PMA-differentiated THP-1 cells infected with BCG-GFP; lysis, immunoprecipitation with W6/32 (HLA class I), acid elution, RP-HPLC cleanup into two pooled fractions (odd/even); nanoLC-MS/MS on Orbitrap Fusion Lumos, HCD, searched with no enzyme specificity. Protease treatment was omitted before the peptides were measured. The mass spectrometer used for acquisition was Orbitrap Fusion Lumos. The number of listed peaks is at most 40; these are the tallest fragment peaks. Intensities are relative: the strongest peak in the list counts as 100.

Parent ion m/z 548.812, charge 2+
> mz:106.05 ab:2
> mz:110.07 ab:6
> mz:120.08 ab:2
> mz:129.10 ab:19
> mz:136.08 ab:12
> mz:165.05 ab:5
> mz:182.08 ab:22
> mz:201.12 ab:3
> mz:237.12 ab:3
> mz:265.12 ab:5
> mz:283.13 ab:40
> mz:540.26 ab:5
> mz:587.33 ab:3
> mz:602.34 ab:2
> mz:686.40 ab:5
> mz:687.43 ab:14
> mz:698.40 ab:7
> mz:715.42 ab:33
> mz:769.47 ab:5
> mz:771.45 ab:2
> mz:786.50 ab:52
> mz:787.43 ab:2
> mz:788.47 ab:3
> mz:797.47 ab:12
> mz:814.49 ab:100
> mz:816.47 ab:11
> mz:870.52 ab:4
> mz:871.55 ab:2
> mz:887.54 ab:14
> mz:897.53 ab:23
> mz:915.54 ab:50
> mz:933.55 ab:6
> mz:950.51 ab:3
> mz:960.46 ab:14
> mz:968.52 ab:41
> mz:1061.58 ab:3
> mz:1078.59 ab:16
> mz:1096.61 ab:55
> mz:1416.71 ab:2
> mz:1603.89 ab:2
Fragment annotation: 136.08 -> immonium Y | 182.08 -> y1 | 201.12 -> int(VT) | 265.12 -> y2-H2O | 283.13 -> y2 | 587.33 -> int(PRYGL) | 602.34 -> b5 | 686.40 -> int(PRYGLV) | 687.43 -> a6 | 698.40 -> b6-NH3 | 715.42 -> b6 | 786.50 -> a7 | 797.47 -> b7-NH3 | 814.49 -> b7 | 887.54 -> a8 | 897.53 -> b8-H2O | 915.54 -> b8 | 950.51 -> y8-H2O | 968.52 -> y8 | 1096.61 -> p
Ranking:
- KPRYGLVTY, near certain
PTMs: none; Formula: C52H81N13O13; Source protein: Complement factor B (CFB, P00751); Measured neutral mass: 1095.609 Da; Order not fixed by the main ion series: P2-G5